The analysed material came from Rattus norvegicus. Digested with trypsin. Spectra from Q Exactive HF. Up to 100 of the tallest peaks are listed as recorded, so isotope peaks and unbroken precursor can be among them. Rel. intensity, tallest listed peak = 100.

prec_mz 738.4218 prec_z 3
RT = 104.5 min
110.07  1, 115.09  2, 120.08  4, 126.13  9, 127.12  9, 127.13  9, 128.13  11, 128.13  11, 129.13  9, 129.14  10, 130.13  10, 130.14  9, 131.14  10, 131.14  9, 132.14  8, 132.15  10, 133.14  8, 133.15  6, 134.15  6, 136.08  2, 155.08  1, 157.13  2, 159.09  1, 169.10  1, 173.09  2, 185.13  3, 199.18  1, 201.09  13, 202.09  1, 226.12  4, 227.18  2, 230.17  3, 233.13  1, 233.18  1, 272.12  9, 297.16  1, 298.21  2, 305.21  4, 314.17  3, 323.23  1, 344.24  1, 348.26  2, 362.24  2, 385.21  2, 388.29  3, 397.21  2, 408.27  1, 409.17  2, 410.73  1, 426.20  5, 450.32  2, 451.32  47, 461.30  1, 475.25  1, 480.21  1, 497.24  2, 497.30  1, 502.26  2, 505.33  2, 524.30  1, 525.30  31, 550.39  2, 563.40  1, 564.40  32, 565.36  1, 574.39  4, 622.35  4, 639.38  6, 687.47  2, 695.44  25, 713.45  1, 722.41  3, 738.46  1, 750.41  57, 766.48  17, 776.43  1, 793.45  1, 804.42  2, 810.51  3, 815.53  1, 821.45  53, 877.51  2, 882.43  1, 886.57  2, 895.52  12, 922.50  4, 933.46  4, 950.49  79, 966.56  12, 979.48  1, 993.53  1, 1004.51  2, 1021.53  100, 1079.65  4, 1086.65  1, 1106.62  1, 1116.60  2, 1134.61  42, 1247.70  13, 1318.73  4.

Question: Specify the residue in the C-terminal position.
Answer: Lysine, symbol K.

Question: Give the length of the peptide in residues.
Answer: 15 residues.

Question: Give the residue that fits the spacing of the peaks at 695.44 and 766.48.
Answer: Observed difference: 71.04. Matching residue: alanine (A). Residue mass: 71.04.

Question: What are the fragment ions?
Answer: reporter at 126.13 | reporter at 127.12 | reporter at 127.13 | reporter at 128.13 | reporter at 128.13 | reporter at 129.13 | reporter at 129.14 | reporter at 130.13 | reporter at 130.14 | reporter at 131.14 | reporter at 131.14 | reporter at 132.14 | reporter at 132.15 | reporter at 133.14 | reporter at 133.15 | reporter at 134.15 | imm. Y at 136.08 | internal AL-CO at 157.13 | internal AE-CO at 173.09 | internal AL at 185.13 | internal LL-CO at 199.18 | internal AE at 201.09 | internal AE+i at 202.09 | internal PQ at 226.12 | internal LL at 227.18 | internal AEA at 272.12 | internal PQA at 297.16 | internal ALL at 298.21 | tag ion at 305.21 | internal EAL at 314.17 | b1 at 362.24 | internal AEAL at 385.21 | internal PQAE at 426.20 | y1 at 451.32 | internal PQAEA at 497.24 | a2 at 497.30 | b2 at 525.30 | y2 at 564.40 | b3 at 622.35 | y3 at 695.44 | a4 at 722.41 | b4 at 750.41 | y4 at 766.48 | a5 at 793.45 | b5-NH3 at 804.42 | b5 at 821.45 | y5-H2O at 877.51 | y5 at 895.52 | a6 at 922.50 | b6-NH3 at 933.46 | b6 at 950.49 | y6 at 966.56 | a7 at 993.53 | b7-NH3 at 1004.51 | b7 at 1021.53 | y7 at 1079.65 | a8 at 1106.62 | b8-H2O at 1116.60 | b8 at 1134.61 | b9 at 1247.70 | b10 at 1318.73

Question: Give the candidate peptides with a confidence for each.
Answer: [+304.2071]-GYPQAEALLAEAMLK[+304.2071] [0.99]

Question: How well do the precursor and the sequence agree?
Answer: Calculation gives m/z 738.4214, hence an error of +0.6 ppm.

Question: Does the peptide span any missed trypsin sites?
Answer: No, none.

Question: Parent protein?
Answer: Endophilin-A1 (Sh3gl2, O35179), residues 85 to 99.

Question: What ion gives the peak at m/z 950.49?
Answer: m/z 950.49 corresponds to b6, i.e. the first 6 residues (GYPQAE), charge 1+.